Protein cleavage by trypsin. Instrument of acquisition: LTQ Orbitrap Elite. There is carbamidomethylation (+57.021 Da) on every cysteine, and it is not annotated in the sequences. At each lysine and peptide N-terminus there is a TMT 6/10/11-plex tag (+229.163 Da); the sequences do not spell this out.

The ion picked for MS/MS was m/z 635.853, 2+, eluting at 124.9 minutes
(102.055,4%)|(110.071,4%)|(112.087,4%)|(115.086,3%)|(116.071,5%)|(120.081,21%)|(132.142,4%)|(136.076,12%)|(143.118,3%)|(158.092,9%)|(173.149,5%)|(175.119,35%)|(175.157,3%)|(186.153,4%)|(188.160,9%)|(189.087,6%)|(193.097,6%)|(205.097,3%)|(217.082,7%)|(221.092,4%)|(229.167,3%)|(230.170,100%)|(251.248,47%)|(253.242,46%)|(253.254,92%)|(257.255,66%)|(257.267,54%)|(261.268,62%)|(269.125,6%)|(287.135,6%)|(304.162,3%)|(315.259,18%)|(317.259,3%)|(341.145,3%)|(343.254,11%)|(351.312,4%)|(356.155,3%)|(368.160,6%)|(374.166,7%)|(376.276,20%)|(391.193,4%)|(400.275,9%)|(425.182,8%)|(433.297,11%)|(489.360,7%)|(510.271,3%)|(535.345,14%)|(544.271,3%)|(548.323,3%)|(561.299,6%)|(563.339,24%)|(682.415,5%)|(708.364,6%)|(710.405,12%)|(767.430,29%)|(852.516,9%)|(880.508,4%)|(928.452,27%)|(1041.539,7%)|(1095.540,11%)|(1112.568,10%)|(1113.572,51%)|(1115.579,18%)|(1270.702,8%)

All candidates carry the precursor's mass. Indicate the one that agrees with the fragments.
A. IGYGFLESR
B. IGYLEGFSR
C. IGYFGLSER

The answer is C. b and y ions matched to peaks: 9 for A, 6 for B and 12 for C.

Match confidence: 0.99
Labelled peaks: 102.06 imm(E), 112.09 imm(R-17), 120.08 imm(F), 136.08 imm(Y), 158.09 y1-17, 175.12 y1, 230.17 tag ion, 287.14 y2-17, 304.16 y2, 315.26 a1, 343.25 b1, 368.16 internal-GYF, 374.17 y3-17, 391.19 y3, 400.28 b2, 425.18 internal-GYFG, 535.35 a3, 544.27 y5-17, 561.30 y5, 563.34 b3, 682.42 a4, 708.36 y6, 710.41 b4, 767.43 b5, 852.52 a6, 880.51 b6, 928.45 y8, 1270.70 precursor